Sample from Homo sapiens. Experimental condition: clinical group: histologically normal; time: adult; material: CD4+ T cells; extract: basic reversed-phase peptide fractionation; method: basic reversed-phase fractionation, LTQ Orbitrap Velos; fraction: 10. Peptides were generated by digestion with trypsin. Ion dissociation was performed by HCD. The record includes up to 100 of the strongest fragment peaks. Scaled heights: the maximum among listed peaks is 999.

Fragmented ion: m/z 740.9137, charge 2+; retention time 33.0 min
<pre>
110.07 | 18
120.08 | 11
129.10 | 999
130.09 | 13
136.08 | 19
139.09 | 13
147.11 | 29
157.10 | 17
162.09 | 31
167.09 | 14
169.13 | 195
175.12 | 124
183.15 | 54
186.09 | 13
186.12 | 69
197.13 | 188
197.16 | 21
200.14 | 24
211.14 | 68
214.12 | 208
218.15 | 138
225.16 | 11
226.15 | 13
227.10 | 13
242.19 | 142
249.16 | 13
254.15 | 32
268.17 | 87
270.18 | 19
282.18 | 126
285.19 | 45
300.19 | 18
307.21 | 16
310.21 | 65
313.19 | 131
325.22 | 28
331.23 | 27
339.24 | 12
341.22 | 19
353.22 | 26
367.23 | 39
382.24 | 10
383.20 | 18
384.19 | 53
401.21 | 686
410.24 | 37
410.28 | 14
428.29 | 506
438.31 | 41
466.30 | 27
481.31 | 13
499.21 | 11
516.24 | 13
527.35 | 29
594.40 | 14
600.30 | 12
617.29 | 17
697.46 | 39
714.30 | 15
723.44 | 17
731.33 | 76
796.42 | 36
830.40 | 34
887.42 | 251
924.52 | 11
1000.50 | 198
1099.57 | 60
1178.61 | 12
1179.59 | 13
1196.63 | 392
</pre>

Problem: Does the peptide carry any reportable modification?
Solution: Yep: carbamylation on the N-terminus.

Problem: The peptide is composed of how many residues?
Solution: Peptide length = 13 residues.

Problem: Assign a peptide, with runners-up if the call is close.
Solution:
- [Carbamyl]-LKPVIGVNTDPER: confident, 99%

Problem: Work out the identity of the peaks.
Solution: 129.10 (a(1)), 157.10 (b(1)), 169.13 (int. PV-CO), 175.12 (y(1)), 186.12 (int. VN-CO), 197.13 (int. PV), 214.12 (int. VN), 226.15 (int. KP), 227.10 (int. PE), 268.17 (b(2)-NH3), 270.18 (int. VIG), 285.19 (b(2)), 310.21 (int. PVI), 325.22 (int. KPV), 367.23 (b(7)-NH3++), 382.24 (b(3)), 383.20 (y(3)-H2O), 384.19 (y(3)-NH3), 401.21 (y(3)), 438.31 (int. KPVI), 466.30 (int. PVIGV), 481.31 (b(4)), 499.21 (y(4)-NH3), 516.24 (y(4)), 594.40 (b(5)), 617.29 (y(5)), 714.30 (y(6)-NH3), 731.33 (y(6)), 830.40 (y(7)), 887.42 (y(8)), 1000.50 (y(9)), 1099.57 (y(10)), 1178.61 (y(11)-H2O), 1179.59 (y(11)-NH3), 1196.63 (y(11))

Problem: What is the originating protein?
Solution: NAD kinase 2, mitochondrial (NADK2, Q4G0N4), residues 175 to 187.

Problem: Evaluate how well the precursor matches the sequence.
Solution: +5.6 ppm, based on a calculated m/z of 740.9095.

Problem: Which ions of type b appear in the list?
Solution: b1, b2, b3, b4 and b5.